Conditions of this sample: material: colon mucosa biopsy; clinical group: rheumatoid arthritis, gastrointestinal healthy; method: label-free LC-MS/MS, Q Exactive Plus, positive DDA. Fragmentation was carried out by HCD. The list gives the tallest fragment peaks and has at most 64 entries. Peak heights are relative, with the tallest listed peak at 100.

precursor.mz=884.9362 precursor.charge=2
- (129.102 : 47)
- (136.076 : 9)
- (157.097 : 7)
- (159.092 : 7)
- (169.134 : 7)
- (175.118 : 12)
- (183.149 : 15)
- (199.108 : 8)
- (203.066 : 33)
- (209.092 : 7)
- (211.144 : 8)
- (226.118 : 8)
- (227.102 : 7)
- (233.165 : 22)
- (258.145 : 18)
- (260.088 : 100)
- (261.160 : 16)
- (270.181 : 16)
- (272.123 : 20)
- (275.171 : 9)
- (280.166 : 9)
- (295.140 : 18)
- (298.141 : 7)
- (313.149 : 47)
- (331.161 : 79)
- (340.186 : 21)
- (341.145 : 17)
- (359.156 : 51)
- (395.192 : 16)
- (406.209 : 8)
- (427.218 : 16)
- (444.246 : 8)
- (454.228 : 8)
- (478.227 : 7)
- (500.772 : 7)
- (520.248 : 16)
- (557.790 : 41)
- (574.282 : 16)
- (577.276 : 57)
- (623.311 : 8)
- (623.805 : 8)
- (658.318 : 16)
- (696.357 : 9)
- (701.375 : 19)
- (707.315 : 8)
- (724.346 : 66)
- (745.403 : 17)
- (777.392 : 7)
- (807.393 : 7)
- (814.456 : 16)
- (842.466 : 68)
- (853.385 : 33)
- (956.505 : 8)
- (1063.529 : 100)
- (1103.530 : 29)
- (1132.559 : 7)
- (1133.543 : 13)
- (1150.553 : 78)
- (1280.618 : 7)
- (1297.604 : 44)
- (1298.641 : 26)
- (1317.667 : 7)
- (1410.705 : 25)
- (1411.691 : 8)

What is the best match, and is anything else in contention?
SDGVLFSPLEFGNMQK, probability 99%

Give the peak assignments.
y2: 275.17
y3: 406.21
y4: 520.25
y5: 577.28
y6: 724.35
y7: 853.39
y9: 1063.53
y10: 1150.55
y12: 1410.71
b2: 203.07
b3: 260.09
b4: 359.16
y1-H2O: 129.10
y2-NH3: 258.15
y6-NH3: 707.32
b4-H2O: 341.15
b5-H2O: 454.23
a4: 331.16
internal GV: 157.10
internal PL-CO: 183.15
internal PL: 211.14
internal LF-CO: 233.17
internal LF: 261.16
internal GVL: 270.18
internal DGV: 272.12
internal PLE: 340.19
internal SPLE: 427.22
internal PLEFGN: 658.32